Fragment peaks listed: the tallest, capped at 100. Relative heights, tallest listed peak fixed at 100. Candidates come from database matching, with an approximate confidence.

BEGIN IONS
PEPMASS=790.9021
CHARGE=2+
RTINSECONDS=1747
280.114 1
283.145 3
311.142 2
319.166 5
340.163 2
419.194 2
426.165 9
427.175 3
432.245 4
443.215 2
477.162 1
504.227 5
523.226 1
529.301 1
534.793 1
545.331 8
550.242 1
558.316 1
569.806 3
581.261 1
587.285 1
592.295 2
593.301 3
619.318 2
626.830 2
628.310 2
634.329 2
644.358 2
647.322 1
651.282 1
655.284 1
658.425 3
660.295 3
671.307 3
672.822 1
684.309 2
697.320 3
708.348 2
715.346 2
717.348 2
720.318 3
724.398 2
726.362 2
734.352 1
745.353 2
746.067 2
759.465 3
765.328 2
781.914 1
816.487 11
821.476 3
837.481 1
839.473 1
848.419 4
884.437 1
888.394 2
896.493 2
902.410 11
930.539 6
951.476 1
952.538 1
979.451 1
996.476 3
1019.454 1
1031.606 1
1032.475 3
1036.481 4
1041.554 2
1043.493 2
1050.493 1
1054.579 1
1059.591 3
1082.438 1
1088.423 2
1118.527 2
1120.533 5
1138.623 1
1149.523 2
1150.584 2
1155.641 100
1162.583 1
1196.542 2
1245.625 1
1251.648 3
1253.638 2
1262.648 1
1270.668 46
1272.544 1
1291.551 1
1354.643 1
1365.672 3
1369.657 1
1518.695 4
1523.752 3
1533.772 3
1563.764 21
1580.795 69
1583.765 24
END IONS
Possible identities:
1. FYDPQNGTILIDGK [high]
Calculated monoisotopic mass: 1579.7882 Da
Bond coverage: 10 of 13
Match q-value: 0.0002
Observed mass: 1579.790 Da
Marked peaks:
283.145,a2
311.142,b2
319.166,y3
340.163,int(PQN)
426.165,b3
432.245,y4
523.226,b4
545.331,y5
569.806,y11-17^2
626.830,y12-18^2
651.282,b5
658.425,y6
759.465,y7
765.328,b6
781.914,precursor-18^2
816.487,y8
930.539,y9
1019.454,b9-17
1036.481,b9
1041.554,y10-17
1138.623,y11-17
1155.641,y11
1245.625,b11-17
1253.638,y12-17
1262.648,b11
1270.668,y12
1580.795,precursor

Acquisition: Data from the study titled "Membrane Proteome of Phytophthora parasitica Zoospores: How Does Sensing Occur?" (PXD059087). This sample is of Phytophthora nicotianae origin. Sample conditions: material: zoospore flagella membrane fraction; time: zoospore stage; medium: V8 liquid medium, then 2% water agar for 7 days, zoospores released in water; extract: membrane-enriched (Mem-PER), SDS-PAGE gel band in-gel tryptic digest. enzyme=trypsin. Data were collected on timsTOF Pro.